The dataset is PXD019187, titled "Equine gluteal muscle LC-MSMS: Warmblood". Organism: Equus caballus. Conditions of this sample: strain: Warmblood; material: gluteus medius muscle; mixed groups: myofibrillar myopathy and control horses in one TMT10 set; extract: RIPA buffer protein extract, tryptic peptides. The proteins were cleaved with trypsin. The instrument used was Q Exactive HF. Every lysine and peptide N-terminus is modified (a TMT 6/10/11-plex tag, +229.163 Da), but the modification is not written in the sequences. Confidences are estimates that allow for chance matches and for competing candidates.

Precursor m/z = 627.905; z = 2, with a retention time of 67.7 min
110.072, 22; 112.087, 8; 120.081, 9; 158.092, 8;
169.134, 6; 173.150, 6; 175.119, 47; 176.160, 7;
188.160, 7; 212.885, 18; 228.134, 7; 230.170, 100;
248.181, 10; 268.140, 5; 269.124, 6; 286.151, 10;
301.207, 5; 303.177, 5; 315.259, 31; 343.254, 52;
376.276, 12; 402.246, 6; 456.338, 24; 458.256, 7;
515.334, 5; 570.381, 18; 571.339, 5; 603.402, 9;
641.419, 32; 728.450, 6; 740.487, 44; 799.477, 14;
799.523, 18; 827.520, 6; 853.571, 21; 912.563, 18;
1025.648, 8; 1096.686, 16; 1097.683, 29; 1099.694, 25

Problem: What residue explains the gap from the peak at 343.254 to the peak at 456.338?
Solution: The residue mass of leucine or isoleucine (L/I) is 113.084, which matches the gap of 113.084.

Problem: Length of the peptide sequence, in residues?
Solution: Length: 10 residues.

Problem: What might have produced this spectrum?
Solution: ILGNLVLAGR
P(correct): 90%
Other possibilities: ILGNLLVAGR (prob. 10%)
The peaks leave doubt about the order of one residue pair.

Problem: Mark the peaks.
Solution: 112.09: imm. R-NH3; 158.09: y1-NH3; 175.12: y1; 230.17: cleaved tag; 286.15: y3-NH3; 303.18: y3; 315.26: a1; 343.25: b1; 456.34: b2; 515.33: y5; 740.49: b5; 799.48: y8; 912.56: y9